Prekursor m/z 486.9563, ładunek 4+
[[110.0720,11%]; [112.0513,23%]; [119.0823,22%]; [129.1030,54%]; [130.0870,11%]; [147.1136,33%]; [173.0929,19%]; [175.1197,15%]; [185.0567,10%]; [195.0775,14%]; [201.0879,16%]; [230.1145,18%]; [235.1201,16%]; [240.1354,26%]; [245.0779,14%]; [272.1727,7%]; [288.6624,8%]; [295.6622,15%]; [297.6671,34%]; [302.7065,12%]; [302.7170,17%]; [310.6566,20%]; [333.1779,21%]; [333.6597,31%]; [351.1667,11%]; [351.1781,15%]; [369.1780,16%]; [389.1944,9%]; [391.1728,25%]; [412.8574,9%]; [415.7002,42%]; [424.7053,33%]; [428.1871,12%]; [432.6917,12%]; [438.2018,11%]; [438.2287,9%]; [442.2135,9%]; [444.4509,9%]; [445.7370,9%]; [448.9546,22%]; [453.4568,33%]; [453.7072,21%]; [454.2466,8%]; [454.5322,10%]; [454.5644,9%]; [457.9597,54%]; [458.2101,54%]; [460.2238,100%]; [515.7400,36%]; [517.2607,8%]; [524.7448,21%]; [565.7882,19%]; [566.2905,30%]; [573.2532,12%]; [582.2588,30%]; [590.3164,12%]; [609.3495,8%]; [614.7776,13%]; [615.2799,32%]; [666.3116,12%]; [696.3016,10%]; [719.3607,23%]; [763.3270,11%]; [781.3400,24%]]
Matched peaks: 147.1136 -> y1 | 333.1779 -> y3 | 590.3164 -> y5 | 295.6622 -> y5^2+ | 719.3607 -> y6 | 424.7053 -> y7^2+ | 460.2238 -> y8^2+ | 524.7448 -> y9^2+ | 582.2588 -> y10^2+ | 129.1030 -> y1-H2O | 130.0870 -> y1-NH3 | 351.1781 -> y6-H2O^2+ | 415.7002 -> y7-H2O^2+ | 515.7400 -> y9-H2O^2+ | 573.2532 -> y10-H2O^2+ | 240.1354 -> b2-H2O | 369.1780 -> b3-H2O
Leading candidate: EKEIS(+79.97)DDEAEEEKGEK
Est. probability: 0.99
Elemental formula: C75H122N19O39P | Calculated monoisotopic mass: 1943.7885 Da | Precursor error: +3.9 ppm | Share of listed intensity explained: 38% | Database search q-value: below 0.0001 | Source protein: Heat shock protein HSP 90-beta (HSP90AB1, P08238) | Protein's organism: Homo sapiens | Observed mass: 1943.796 Da

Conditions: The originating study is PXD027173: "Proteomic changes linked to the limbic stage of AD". Organism: Homo sapiens. Sample details: material: brain tissue, perirhinal cortex; clinical group: Alzheimer's disease (Braak stage III-IV); extract: Fe(III)-IMAC phosphopeptide enrichment. Protease: trypsin. Mass spectrometer Q Exactive HF, fragmentation HCD.